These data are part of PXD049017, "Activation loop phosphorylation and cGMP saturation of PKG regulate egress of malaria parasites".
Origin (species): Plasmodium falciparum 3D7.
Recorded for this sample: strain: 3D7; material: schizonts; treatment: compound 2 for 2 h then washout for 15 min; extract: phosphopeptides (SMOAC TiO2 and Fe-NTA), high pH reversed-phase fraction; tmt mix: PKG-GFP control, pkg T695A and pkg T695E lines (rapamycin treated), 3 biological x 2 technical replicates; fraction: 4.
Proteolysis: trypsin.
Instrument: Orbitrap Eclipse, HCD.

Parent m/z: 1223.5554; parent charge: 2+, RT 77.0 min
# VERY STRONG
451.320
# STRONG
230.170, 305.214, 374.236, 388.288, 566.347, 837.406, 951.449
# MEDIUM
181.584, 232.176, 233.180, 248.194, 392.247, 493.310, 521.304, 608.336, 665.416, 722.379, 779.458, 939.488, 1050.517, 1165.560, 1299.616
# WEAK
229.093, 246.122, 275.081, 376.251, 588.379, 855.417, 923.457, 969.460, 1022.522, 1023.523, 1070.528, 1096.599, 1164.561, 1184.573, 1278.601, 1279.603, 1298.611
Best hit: (+304.21)-S(+79.97)FSNDNVNNMC(+57.02)NVDK(+304.21) (likely); alternatively (+304.21)-SFS(+79.97)NDNVNNMC(+57.02)NVDK(+304.21) (unlikely)
Same sequence; the site is what is uncertain.
Protein: Uncharacterized protein (PF3D7_0108300, Q8I259) | Protein positions: 1006-1020 | Taxon: Plasmodium falciparum
Ion assignments for the first candidate: 229.093 is int. NN, 275.081 is int. C(+57.02)N, 305.214 is tag ion, 451.320 is y1, 521.304 is b2-H3PO4, 566.347 is y2, 608.336 is b3-H3PO4, 665.416 is y3, 722.379 is b4-H3PO4, 779.458 is y4, 837.406 is b5-H3PO4, 939.488 is y5, 951.449 is b6-H3PO4, 1050.517 is b7-H3PO4, 1070.528 is y6, 1164.561 is b8-H3PO4, 1184.573 is y7, 1278.601 is b9-H3PO4, 1279.603 is b9-H3PO4 isotope, 1298.611 is y8, 1299.616 is y8 isotope